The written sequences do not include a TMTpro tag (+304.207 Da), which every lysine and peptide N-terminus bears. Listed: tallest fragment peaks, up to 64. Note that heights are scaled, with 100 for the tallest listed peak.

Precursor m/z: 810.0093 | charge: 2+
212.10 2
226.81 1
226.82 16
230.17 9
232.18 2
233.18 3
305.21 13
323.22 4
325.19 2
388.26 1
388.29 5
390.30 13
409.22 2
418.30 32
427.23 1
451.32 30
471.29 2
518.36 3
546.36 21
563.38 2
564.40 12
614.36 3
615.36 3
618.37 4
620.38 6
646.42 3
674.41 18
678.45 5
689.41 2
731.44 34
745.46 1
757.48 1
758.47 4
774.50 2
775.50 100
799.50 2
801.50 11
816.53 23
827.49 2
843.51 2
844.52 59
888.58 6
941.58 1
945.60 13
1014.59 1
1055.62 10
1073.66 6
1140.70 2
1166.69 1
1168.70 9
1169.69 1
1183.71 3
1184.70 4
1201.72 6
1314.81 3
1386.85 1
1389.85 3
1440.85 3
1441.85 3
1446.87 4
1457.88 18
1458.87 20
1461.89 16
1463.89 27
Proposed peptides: {"LQQGLPNIK": 0.99}
Theoretical neutral mass: 1618.0063 Da
Precursor error: -1.4 ppm
Share of listed intensity explained: 72%
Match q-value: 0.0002
Explained peaks:
| m/z | ion |
|---|---|
| 212.10 | internal PN |
| 305.21 | tag ion |
| 325.19 | internal LPN |
| 388.26 | y4++ |
| 390.30 | a1 |
| 418.30 | b1 |
| 427.23 | internal QQGL |
| 451.32 | y1 |
| 518.36 | a2 |
| 546.36 | b2 |
| 564.40 | y2 |
| 646.42 | a3 |
| 674.41 | b3 |
| 678.45 | y3 |
| 731.44 | b4 |
| 757.48 | y4-H2O |
| 758.47 | y4-NH3 |
| 775.50 | y4 |
| 801.50 | p-NH3++ |
| 816.53 | a5 |
| 827.49 | b5-NH3 |
| 844.52 | b5 |
| 888.58 | y5 |
| 941.58 | b6 |
| 945.60 | y6 |
| 1055.62 | b7 |
| 1073.66 | y7 |
| 1140.70 | a8 |
| 1168.70 | b8 |
| 1184.70 | y8-NH3 |
| 1201.72 | y8 |

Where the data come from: The sample originates from Bdellovibrio bacteriovorus HD100. The sample: strain: HD100 and K-12 MG1655; material: cell pellet; genotype: wild type; medium: Ca/HEPES buffer. The peptides come from proteins digested with trypsin. Instrument used: Orbitrap Fusion Lumos.